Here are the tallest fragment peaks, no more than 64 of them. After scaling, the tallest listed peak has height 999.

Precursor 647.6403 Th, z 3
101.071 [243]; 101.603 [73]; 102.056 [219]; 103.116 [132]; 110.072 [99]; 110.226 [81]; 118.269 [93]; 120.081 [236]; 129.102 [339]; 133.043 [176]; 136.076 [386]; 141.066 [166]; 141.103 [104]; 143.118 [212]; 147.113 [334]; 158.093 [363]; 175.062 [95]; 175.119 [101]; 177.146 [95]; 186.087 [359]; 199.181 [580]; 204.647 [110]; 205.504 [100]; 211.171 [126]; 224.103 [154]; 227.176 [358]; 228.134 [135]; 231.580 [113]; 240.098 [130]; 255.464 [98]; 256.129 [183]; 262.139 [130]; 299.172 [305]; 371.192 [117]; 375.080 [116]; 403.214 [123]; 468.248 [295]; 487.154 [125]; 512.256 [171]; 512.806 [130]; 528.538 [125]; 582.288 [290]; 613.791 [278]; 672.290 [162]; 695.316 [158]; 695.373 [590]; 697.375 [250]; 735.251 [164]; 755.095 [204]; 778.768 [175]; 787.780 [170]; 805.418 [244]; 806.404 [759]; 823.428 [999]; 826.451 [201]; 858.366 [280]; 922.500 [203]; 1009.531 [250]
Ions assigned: y1 at 147.113 | y4 at 468.248 | y5 at 582.288 | y6 at 695.373 | y7 at 823.428 | y8 at 922.500 | y9 at 1009.531 | b2 at 186.087 | b3 at 299.172 | y1-H2O at 129.102 | y7-H2O at 805.418 | y7-NH3 at 806.404 | y7-H2O²⁺ at 403.214 | a2 at 158.093 | internal-VQ at 228.134 | internal-IEQ at 371.192 | Q immonium at 101.071 | E immonium at 102.056 | F immonium at 120.081 | C(cam) immonium at 133.043
Rank 1: NAIEQSEC[+57.0215]SVQLNSSFK [99%]
Modified residues: carbamidomethylation on C8
Theoretical neutral mass: 1939.8946 Da
Explained intensity: 51%
Cleavages seen: 9 of 16
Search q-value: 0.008
Residues the ladder does not order: N1-A2, E4-C8, S14-F16

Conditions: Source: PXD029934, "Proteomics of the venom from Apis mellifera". The sample comes from Apis mellifera. Recorded for this sample: material: crude venom. Digested with trypsin. These spectra were measured on Q Exactive HF-X.